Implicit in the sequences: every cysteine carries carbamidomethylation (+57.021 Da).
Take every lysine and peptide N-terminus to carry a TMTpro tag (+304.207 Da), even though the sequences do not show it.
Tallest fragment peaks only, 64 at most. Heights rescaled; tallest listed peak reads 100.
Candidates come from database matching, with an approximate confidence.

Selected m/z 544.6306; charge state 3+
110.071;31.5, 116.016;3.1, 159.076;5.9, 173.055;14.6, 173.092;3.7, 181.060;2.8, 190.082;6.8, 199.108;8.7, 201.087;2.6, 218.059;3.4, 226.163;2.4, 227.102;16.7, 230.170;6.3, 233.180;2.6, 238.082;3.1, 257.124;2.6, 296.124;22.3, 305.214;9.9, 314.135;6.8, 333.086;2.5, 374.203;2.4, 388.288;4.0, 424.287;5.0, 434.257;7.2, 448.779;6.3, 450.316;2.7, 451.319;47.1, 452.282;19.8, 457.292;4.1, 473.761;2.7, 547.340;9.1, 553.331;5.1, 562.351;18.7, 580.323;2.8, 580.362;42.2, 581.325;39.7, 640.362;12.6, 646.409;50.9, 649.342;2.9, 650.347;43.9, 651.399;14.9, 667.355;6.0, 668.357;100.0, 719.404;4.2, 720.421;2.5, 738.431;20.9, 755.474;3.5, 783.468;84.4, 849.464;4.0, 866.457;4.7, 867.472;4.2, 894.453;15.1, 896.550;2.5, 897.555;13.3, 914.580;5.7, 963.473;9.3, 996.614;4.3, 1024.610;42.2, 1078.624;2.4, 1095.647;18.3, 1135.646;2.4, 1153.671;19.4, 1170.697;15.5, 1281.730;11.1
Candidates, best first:
- FESPESAEK (confidence 99%)
Modified residues: only the fixed ones
Chemical formula: C60[13C]14H116N12[15N]4O24
Theoretical neutral mass: 1630.8699 Da
Error: +0.0 ppm
Share of listed intensity explained: 55%
Bond coverage: 8 of 8
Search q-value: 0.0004
Order not fixed by the main ion series: none
Ion assignments:
668.357: b3
451.319: y1
650.347: b3-H2O
580.362: y2
581.325: b2
296.124: internal ESP-H2O
738.431: y4
452.282: b1
562.351: y2-H2O
227.102: internal PE
894.453: b5
651.399: y3
640.362: a3
305.214: intact tag
963.473: b6-H2O
199.108: internal PE-CO
314.135: internal ESP
159.076: internal SA
553.331: a2
424.287: a1
866.457: a5
867.472: y5
849.464: y5-H2O
173.092: internal AE-CO
473.761: y6-H2O++
201.087: internal AE
720.421: y4-H2O
226.163: y1++

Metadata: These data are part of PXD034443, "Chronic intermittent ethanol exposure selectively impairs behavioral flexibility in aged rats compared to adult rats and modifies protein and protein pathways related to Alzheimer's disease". Source organism: Rattus norvegicus. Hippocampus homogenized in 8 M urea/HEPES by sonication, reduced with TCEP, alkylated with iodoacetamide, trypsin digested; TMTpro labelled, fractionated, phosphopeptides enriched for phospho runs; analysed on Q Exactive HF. The sample: material: hippocampus; time: young adult (8 weeks old at start); tmt mix: ethanol gavage and water gavage rats; fraction: 19. Digestion protease: trypsin. Note that the instrument was Q Exactive HF.